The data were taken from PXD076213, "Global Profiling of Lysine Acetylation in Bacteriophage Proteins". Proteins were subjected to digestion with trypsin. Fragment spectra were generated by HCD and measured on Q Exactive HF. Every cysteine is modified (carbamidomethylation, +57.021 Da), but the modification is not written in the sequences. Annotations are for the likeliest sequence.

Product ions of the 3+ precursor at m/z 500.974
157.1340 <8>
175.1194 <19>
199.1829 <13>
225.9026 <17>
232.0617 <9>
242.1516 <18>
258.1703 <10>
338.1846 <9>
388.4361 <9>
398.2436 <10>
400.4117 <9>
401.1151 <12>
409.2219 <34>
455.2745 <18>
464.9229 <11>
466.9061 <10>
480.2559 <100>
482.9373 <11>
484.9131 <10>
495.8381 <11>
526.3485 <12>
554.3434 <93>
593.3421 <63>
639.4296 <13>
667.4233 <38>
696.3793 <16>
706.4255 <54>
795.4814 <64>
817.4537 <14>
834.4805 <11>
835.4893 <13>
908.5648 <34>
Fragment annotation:
y1 +R 175.12
y2 +Y 338.18
y3 +A 409.22
y4 +A 480.26
y5 +I 593.34
y6 +L 706.43
y7 +Q 834.48
b3 +RQI 398.24
b4 +G 455.27
b5 +V 554.34
b6 +L 667.42
b7 +Q 795.48
b8 +L 908.56
y7-17 817.45
a5 526.35
a6 639.43
internal QI 242.15
Ranked matches:
- RQIGVLQLIAAYR - near certain, 99%
PTMs: none; Formula: C68H117N21O17; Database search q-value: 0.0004; Order not fixed by the main ion series: R1-I3